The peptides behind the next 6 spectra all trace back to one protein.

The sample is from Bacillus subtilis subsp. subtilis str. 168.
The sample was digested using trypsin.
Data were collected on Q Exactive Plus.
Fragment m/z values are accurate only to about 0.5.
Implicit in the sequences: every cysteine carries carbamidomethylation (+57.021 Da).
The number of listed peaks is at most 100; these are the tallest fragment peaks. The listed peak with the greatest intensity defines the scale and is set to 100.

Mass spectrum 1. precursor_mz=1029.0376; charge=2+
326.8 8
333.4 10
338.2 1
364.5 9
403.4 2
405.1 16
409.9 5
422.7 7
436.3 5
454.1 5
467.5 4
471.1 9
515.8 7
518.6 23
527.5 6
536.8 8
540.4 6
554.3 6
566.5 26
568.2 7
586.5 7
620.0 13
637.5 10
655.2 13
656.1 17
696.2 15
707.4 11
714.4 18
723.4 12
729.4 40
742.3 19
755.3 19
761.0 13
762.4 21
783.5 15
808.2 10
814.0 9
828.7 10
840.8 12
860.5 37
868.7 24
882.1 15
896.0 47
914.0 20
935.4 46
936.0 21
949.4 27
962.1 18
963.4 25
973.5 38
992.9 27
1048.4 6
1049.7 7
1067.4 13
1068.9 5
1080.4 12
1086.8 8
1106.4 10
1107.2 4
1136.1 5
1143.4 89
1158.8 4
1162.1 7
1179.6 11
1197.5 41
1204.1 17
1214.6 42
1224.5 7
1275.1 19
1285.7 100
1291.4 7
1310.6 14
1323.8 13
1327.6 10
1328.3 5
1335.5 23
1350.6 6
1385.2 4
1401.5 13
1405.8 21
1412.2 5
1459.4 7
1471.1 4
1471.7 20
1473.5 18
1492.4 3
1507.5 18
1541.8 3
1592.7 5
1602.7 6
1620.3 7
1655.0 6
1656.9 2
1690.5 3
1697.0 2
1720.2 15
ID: VTSLNASVAAGLLMYEVYR
Assignment confidence: secure
Alternative assignments: nothing close
Peak labels: 338.2 y2, 566.5 y4, 729.4 y5, 860.5 y6, 973.5 y7, 1086.8 y8, 1143.4 y9, 1214.6 y10, 1285.7 y11, 1471.7 y13, 1656.9 y15, 586.5 b6, 1197.5 b13, 568.2 b6-H2O, 655.2 b7-H2O, 755.3 b8-NH3, 1067.4 b12-NH3, 1179.6 b13-H2O, 1310.6 b14-H2O, 1602.7 b16-H2O

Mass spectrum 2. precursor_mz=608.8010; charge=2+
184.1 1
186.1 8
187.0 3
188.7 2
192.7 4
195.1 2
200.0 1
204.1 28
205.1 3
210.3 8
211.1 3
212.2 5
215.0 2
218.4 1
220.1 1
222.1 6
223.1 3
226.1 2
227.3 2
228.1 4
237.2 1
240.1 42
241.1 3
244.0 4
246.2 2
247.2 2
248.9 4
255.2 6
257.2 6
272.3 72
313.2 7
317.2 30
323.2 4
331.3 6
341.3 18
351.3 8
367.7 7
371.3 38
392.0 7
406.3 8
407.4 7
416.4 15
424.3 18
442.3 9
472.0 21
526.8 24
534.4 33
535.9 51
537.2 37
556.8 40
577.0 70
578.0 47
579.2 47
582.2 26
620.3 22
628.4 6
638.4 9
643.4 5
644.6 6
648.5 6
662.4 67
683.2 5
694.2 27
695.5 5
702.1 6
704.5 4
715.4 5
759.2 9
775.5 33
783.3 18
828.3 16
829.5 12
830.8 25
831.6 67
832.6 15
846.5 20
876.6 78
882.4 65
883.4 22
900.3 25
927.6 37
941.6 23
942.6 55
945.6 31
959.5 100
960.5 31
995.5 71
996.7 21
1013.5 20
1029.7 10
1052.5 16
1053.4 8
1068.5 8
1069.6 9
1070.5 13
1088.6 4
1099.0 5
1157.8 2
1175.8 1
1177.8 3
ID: (+42.01)-SQQHDYVIGK
Assignment confidence: secure
Alternative assignments: nothing close
Peak labels: 204.1 y2, 317.2 y3, 579.2 y5, 694.2 y6, 831.6 y7, 959.5 y8, 638.4 b5, 900.3 b7, 1013.5 b8, 1070.5 b9, 535.9 b9++, 186.1 y2-H2O, 1069.6 y9-H2O, 240.1 b2-H2O, 620.3 b5-H2O, 783.3 b6-H2O, 882.4 b7-H2O, 995.5 b8-H2O, 1052.5 b9-H2O, 416.4 y4 or y7++, 832.6 y7 isotope, 883.4 b7-H2O isotope, 960.5 y8 isotope, 996.7 b8-H2O isotope, 1053.4 b9-H2O isotope

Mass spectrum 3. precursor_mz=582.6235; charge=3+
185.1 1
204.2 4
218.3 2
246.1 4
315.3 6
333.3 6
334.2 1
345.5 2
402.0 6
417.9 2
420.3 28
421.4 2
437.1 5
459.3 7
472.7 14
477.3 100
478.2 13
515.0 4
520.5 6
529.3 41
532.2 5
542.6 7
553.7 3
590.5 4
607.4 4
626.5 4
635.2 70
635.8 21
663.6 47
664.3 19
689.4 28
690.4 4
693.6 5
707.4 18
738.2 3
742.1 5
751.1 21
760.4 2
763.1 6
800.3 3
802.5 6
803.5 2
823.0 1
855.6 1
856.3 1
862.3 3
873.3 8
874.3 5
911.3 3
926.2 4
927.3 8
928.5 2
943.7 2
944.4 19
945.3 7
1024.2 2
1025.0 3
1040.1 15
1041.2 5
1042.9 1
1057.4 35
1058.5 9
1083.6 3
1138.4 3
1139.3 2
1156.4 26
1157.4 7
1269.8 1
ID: NMDGNMPLALVIGSEGK
Assignment confidence: secure
Alternative assignments: nothing close
Peak labels: 204.2 y2, 333.3 y3, 420.3 y4, 477.3 y5, 590.5 y6, 689.4 y7, 802.5 y8, 1083.6 y11, 542.6 y11++, 693.6 y14++, 751.1 y15++, 246.1 b2, 532.2 b5, 760.4 b7, 944.4 b9, 472.7 b9++, 1057.4 b10, 529.3 b10++, 1156.4 b11, 635.2 b12++, 663.6 b13++, 707.4 b14++, 927.3 b9-NH3, 421.4 y4 isotope, 478.2 y5 isotope, 690.4 y7 isotope, 803.5 y8 isotope, 928.5 b9-NH3 isotope, 945.3 b9 isotope, 1058.5 b10 isotope, 1157.4 b11 isotope

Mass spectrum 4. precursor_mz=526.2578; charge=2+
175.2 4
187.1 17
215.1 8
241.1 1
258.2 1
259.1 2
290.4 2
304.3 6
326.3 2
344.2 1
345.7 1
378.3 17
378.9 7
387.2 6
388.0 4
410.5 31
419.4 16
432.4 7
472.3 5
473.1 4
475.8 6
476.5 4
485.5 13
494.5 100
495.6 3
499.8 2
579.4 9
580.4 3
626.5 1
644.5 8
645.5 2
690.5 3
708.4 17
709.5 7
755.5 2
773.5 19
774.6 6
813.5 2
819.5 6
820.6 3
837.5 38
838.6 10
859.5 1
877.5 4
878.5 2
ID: TLEEM(+15.99)KER
Assignment confidence: secure
Alternative assignments: nothing close
Peak labels: 175.2 y1, 304.3 y2, 432.4 y3, 579.4 y4, 290.4 y4++, 708.4 y5, 837.5 y6, 419.4 y6++, 475.8 y7++, 215.1 b2, 877.5 b7, 690.5 y5-H2O, 819.5 y6-H2O, 410.5 y6-H2O++, 859.5 b7-H2O, 187.1 a2, 580.4 y4 isotope, 709.5 y5 isotope, 820.6 y6-H2O isotope, 838.6 y6 isotope, 878.5 b7 isotope

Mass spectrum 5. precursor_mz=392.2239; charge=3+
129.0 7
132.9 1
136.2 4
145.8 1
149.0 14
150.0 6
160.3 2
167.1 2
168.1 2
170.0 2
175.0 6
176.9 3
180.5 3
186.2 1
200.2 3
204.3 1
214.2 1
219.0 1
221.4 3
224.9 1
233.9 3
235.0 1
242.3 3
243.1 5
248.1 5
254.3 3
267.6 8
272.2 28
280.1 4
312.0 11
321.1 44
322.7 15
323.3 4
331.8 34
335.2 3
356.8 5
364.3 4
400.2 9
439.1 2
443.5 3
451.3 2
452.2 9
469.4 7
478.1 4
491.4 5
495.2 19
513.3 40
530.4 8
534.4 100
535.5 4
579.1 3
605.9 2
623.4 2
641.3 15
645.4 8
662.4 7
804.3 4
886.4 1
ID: QGITIQYVPR
Assignment confidence: secure
Alternative assignments: nothing close
Peak labels: 175.0 y1, 272.2 y2, 534.4 y4, 267.6 y4++, 662.4 y5, 331.8 y5++, 400.2 b4, 513.3 b5, 641.3 b6, 321.1 b6++, 804.3 b7, 452.2 b8++, 322.7 y5-H2O++, 168.1 b2-H2O, 312.0 b6-H2O++, 495.2 y8++ or b5-H2O, 136.2 imm. Y, 535.5 y4 isotope

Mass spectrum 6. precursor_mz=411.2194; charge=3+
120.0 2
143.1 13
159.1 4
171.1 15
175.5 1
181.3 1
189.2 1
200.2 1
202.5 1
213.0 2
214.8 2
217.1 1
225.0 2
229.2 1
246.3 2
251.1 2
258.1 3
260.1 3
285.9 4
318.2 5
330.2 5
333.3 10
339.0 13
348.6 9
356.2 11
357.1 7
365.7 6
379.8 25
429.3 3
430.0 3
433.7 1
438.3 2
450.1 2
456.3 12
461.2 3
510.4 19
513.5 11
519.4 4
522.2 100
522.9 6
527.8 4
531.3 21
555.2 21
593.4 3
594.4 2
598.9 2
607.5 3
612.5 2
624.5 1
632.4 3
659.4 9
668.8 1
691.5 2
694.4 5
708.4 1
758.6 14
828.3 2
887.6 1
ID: GIWVVGTDASAR
Assignment confidence: secure
Alternative assignments: nothing close
Peak labels: 333.3 y3, 519.4 y5, 260.1 y5++, 531.3 y10++, 171.1 b2, 456.3 b4, 555.2 b5, 612.5 b6, 330.2 y7-H2O++, 379.8 y8-H2O++, 429.3 y9-H2O++, 522.2 y10-H2O++, 143.1 a2, 339.0 y7++ or b3-H2O, 159.1 imm. W

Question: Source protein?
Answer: Putative TrmH family tRNA/rRNA methyltransferase YacO (yacO, Q06753).

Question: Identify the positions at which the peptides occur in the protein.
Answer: SQQHDYVIGK (2-11), QGITIQYVPR (48-57), TLEEMKER (162-169), GIWVVGTDASAR (170-181), NMDGNMPLALVIGSEGK (186-202), VTSLNASVAAGLLMYEVYR (224-242).

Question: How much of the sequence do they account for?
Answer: Sequence coverage is 31% (76 of 249 residues).